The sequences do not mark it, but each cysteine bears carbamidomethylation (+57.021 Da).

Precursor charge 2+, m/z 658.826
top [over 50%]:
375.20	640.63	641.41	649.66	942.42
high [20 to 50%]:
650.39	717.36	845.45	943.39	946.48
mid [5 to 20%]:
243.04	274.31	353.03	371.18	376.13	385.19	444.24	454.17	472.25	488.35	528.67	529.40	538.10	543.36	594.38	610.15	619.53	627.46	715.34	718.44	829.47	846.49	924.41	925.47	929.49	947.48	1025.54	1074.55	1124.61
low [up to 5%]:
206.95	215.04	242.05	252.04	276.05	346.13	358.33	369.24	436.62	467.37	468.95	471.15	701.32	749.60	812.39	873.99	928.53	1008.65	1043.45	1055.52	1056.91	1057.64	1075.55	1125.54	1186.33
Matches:
1. [Delta:H(2)C(2)]-ESQTQDNITVR (prob. 0.60)
Measured neutral mass: 1315.637 Da
Fragment ions: 215.04 (a2), 243.04 (b2), 274.31 (y2), 353.03 (b3-H2O), 371.18 (b3), 375.20 (y3), 376.13 (y3 13C), 444.24 (a4), 454.17 (b4-H2O), 472.25 (b4), 488.35 (y4), 649.66 (parent-H2O²⁺), 715.34 (b6), 717.36 (y6), 718.44 (y6 13C), 812.39 (b7-NH3), 829.47 (b7), 845.45 (y7), 846.49 (y7 13C), 924.41 (b8-H2O), 928.53 (y8-H2O), 929.49 (y8-NH3), 942.42 (b8), 943.39 (b8 13C), 946.48 (y8), 947.48 (y8 13C), 1025.54 (b9-H2O), 1043.45 (b9), 1074.55 (y9), 1075.55 (y9 13C), 1124.61 (b10-H2O)

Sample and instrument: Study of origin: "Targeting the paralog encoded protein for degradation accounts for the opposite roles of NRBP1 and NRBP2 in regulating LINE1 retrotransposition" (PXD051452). This one is from Homo sapiens. Experimental condition: strain: MCF-7; material: cells; extract: immunoprecipitate, in-gel trypsin digest. Peptides were produced with trypsin as the protease. The fragment scans are low resolution (about ±0.5 m/z).